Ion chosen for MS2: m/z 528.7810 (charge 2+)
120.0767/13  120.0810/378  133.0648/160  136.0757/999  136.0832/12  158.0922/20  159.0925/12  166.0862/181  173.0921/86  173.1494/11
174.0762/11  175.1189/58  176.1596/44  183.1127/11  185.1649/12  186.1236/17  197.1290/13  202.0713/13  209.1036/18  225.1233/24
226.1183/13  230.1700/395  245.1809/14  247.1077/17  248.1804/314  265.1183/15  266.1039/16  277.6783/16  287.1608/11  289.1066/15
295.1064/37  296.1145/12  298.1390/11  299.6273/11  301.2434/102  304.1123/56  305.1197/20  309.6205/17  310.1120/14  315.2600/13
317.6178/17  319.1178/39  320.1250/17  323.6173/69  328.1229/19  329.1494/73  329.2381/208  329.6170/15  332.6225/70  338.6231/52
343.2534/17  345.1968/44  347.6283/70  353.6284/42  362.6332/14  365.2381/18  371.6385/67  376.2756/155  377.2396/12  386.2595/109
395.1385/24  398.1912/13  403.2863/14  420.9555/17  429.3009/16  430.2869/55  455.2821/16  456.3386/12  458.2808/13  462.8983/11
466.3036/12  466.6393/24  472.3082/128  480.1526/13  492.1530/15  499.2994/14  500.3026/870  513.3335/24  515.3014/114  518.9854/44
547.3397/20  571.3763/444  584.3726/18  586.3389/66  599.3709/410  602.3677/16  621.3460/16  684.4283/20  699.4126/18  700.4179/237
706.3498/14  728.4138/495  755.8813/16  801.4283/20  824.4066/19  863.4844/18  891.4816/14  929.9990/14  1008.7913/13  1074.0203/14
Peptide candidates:
1. [+229.1629]-VGNVEYF, probability 95%
Modifications: a TMT 6/10/11-plex tag on the N-terminus | Error: -1.5 ppm | Protein: Sodium/potassium-transporting ATPase subunit beta-1 (ATP1B1, P05026) | Protein positions: 224-230 | Taxon: Homo sapiens | Neutral mass: 1055.547 Da | Residues whose order the peaks leave open: none
Ions assigned: immonium F 120.0810; immonium Y 136.0757; y1 166.0862; tag ion 230.1700; a1 301.2434; y2 329.1494; b1 329.2381; b2 386.2595; a3 472.3082; b3 500.3026; a4 571.3763; b4 599.3709; a5 700.4179; b5 728.4138; a6 863.4844; b6 891.4816

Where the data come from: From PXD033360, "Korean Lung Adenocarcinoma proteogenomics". Organism: Homo sapiens. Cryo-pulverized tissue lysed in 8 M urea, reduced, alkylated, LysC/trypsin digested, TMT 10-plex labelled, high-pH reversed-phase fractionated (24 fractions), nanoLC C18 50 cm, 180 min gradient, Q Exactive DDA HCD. Sample conditions: material: lung tissue; clinical group: never-smoker lung adenocarcinoma without EGFR or ALK alteration; extract: tryptic peptides, high-pH reversed-phase fraction, global proteome; fraction: 11. Protease for the digest: trypsin. MS/MS on Q Exactive, fragmentation by HCD.